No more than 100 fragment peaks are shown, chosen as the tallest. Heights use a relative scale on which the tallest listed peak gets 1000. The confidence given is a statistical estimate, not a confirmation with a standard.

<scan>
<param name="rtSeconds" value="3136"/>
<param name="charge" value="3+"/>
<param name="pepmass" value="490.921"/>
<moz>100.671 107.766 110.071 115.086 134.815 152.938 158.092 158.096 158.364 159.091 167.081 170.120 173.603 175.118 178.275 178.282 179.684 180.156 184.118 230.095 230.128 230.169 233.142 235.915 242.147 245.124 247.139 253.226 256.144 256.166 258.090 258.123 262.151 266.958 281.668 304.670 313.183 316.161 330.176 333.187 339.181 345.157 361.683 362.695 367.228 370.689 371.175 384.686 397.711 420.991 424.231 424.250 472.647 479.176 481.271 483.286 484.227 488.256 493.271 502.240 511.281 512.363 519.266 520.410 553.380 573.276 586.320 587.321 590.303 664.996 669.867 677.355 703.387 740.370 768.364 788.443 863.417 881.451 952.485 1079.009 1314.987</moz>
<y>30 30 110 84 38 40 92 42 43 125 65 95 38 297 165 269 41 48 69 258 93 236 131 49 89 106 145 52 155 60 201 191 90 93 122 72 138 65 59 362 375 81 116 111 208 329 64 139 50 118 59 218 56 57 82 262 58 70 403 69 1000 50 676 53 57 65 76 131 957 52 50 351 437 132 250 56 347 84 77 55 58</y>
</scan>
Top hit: (+229.16)-HGSPC(+57.02)LAWASR
Estimated confidence: confident, 99%
Close rivals: none
Cleavages seen: 10 of 10
Fragment ions:
- Imm-H, 110.071
- y1-17, 158.092
- Imm-W, 159.091
- y1, 175.118
- b1^2+, 184.118
- int. PC(+57.02)-28, 230.095
- int. AW-28, 230.128
- cleaved tag, 230.169
- y2-17, 245.124
- b3-18^2+, 247.139
- b3^2+, 256.144
- int. PC(+57.02), 258.090
- int. AW, 258.123
- y2, 262.151
- b4^2+, 304.670
- y3-17, 316.161
- y3, 333.187
- int. C(+57.02)LA, 345.157
- b1, 367.228
- int. PC(+57.02)L, 371.175
- b5^2+, 384.686
- b2, 424.250
- a3, 483.286
- b3-18, 493.271
- y4-17, 502.240
- b3, 511.281
- y4, 519.266
- y5-17, 573.276
- y5, 590.303
- y6, 703.387
- a5, 740.370
- b5, 768.364
- y7, 863.417
- b6, 881.451
- b7, 952.485

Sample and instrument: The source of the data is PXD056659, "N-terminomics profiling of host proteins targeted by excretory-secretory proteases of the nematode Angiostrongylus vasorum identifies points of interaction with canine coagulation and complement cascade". Species listed for the study: Canis lupus familiaris and Angiostrongylus vasorum. Recorded for this sample: material: serum; health: healthy; tmt channels: Angiostrongylus vasorum ESP-treated and PBS control, 5 dogs each; extract: post-polymer N-terminal peptides (TAILS). Digestion: trypsin. Instrument and fragmentation method: Orbitrap Fusion Lumos, HCD.